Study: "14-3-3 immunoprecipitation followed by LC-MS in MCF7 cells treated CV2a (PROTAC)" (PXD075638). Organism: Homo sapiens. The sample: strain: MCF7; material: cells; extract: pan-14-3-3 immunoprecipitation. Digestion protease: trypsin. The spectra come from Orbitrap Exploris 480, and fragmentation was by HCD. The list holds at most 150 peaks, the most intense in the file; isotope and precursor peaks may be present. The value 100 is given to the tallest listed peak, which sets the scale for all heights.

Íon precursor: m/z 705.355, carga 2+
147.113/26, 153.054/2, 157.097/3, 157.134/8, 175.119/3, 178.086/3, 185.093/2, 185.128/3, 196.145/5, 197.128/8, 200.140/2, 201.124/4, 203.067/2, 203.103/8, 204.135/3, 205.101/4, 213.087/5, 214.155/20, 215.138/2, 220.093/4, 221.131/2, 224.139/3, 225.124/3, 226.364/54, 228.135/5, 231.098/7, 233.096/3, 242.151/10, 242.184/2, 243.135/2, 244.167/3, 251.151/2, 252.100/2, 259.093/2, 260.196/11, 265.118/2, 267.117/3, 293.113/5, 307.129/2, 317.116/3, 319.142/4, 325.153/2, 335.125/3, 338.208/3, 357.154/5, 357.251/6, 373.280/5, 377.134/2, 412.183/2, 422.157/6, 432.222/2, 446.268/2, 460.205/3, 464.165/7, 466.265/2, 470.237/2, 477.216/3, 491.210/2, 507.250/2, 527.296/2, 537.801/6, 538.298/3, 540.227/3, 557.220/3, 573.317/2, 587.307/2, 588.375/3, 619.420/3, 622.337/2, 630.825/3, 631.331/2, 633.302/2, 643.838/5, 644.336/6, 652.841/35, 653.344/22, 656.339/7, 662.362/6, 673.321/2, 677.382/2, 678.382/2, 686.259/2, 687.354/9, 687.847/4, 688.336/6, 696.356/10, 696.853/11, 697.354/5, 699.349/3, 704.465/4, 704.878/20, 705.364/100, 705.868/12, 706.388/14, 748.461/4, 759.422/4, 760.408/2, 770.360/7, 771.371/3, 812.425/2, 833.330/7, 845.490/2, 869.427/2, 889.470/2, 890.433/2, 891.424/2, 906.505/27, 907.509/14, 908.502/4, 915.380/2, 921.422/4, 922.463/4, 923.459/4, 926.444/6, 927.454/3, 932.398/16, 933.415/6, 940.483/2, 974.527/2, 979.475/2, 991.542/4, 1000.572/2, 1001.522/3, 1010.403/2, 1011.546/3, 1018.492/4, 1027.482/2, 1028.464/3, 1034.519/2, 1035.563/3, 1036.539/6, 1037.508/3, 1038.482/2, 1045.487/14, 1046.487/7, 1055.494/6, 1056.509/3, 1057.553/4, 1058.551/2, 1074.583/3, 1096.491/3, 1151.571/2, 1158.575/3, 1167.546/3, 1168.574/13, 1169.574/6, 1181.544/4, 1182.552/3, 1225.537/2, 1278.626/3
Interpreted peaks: y2 +SN 220.09 | y3 +H 357.15 | y4 +L 470.24 | y5 +Y 633.30 | y6 +H 770.36 | y7 +V 869.43 | y8 +G 926.44 | y9 +E 1055.49 | y10 +L 1168.57 | b2 +QI 242.15 | b8 940.48 | b9++ +L 527.30 | y2-NH3 203.07 | b2-H2O 224.14 | b2-NH3 225.12 | b3-NH3 338.21 | b4-H2O 466.27 | b7-H2O 759.42 | b7-NH3 760.41 | b8-NH3 923.46 | b9-H2O 1035.56 | b9-NH3 1036.54 | b10-NH3++ 587.31 | b11-NH3++ 630.83 | a2 214.16 | precursor-H2O++ 696.36 | precursor-NH3++ 696.85 | precursor++ 705.36 | b11-NH3++ iso1 631.33 | precursor-NH3++ iso1 697.35 | precursor++ iso1 705.87 | y8 iso1 927.45 | y10 iso1 1169.57
Proposed peptides:
1. QILEGVHYLHSN (0.90)
Modifications: none | Theoretical neutral mass: 1408.7099 Da | Bonds covered: 9 of 11 | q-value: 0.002 | Termini: one end was not made by the enzyme